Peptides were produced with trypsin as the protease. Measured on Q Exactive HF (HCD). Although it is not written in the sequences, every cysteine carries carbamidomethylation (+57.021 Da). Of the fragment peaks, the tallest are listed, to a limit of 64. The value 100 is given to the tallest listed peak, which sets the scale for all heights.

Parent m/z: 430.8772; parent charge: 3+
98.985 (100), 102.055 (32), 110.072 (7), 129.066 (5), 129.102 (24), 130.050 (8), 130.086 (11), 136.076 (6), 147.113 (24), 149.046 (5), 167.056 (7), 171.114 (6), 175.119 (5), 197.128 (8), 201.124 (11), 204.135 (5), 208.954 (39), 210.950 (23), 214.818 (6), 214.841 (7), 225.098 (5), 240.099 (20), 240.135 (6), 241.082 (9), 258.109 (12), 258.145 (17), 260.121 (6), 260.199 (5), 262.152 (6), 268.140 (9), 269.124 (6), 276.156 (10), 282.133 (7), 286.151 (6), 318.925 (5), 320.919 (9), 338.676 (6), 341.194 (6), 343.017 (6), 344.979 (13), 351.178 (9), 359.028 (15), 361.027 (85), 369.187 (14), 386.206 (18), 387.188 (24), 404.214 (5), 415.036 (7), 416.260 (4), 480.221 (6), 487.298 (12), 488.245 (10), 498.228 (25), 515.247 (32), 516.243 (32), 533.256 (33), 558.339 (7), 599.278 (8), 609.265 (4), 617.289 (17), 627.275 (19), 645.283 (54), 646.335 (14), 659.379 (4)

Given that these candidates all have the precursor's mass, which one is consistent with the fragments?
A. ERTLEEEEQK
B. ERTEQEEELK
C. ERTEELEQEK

C, ERTEELEQEK. b and y ions matched: 4 for A, 4 for B and 8 for C.

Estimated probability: 0.99
Matched peaks: y1 at 147.113 | y2 at 276.156 | y3 at 404.214 | y4 at 533.256 | y5 at 646.335 | b2 at 286.151 | b4 at 516.243 | b5 at 645.283 | y1-H2O at 129.102 | y1-NH3 at 130.086 | y2-H2O at 258.145 | y3-H2O at 386.206 | y3-NH3 at 387.188 | y4-H2O at 515.247 | b2-H2O at 268.140 | b2-NH3 at 269.124 | b3-H2O at 369.187 | b4-H2O at 498.228 | b5-H2O at 627.275 | a1 at 102.055 | a4 at 488.245 | a5 at 617.289